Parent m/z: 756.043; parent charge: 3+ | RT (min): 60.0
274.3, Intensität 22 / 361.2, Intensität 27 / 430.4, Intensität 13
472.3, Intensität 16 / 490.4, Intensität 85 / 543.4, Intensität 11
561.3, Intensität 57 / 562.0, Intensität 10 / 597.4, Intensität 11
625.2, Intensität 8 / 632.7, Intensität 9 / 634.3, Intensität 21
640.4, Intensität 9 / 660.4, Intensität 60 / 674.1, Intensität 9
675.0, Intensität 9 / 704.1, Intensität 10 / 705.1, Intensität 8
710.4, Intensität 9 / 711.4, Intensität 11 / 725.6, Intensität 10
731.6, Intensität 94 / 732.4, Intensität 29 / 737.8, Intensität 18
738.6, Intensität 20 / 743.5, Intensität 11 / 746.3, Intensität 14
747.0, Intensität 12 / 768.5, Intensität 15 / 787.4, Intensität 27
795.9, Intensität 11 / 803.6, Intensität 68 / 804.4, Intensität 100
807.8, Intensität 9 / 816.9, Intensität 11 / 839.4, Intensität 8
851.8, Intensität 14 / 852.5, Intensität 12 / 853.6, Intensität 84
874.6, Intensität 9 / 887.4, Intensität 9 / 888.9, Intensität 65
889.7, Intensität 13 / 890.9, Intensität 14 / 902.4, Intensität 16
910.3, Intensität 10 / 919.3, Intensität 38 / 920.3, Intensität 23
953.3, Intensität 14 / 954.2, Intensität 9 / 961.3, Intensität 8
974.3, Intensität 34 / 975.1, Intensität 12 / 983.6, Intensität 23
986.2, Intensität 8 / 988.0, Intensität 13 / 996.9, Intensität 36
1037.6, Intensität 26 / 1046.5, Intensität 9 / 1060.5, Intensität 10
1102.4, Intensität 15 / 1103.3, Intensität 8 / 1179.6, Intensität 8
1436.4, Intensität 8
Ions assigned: 274.3 -> y2 +VR | 361.2 -> y3 +S | 490.4 -> y4 +E | 561.3 -> y5 +A | 660.4 -> y6 +V | 887.4 -> y9 +GVA | 974.3 -> y10 +S | 816.9 -> y16^2 | 890.9 -> y17^2 +F | 983.6 -> y19^2 +EG | 430.4 -> b3 +NWE | 634.3 -> b5 +GF | 804.4 -> b7 +AV | 1179.6 -> b10 +DPY | 768.5 -> b14^2 | 803.6 -> b15^2 +A | 853.6 -> b16^2 +V | 888.9 -> b17^2 +A | 996.9 -> b19^2 +ES | 1046.5 -> b20^2 +V | 472.3 -> y4-H2O | 787.4 -> b7-NH3 | 902.4 -> b8-NH3 | 988.0 -> b19-H2O^2 | 1037.6 -> b20-H2O^2 | 731.6 -> y7 or y14^2 | 919.3 -> y18^2 or b8
First choice: NWEGFAVDPYLSGVAVAESVR
Est. probability: 99%
PTMs: none
Matched intensity: 70%
Bonds covered: 15 of 20
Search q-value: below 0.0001
Observed mass: 2265.107 Da

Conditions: Biological source: Verticillium longisporum. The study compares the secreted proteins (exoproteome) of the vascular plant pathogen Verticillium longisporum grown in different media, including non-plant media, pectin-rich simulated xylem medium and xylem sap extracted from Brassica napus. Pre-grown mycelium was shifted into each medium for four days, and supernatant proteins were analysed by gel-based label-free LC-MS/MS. Sample conditions: strain: Vl43; material: culture supernatant (exoproteome); medium: simulated xylem medium; time: 4 days in test medium after 4 days pre-culture. Enzyme used for proteolysis: trypsin. How were the spectra acquired? On LTQ Orbitrap Velos, using CID. Fragment masses are of low resolution, good to about 0.5 m/z.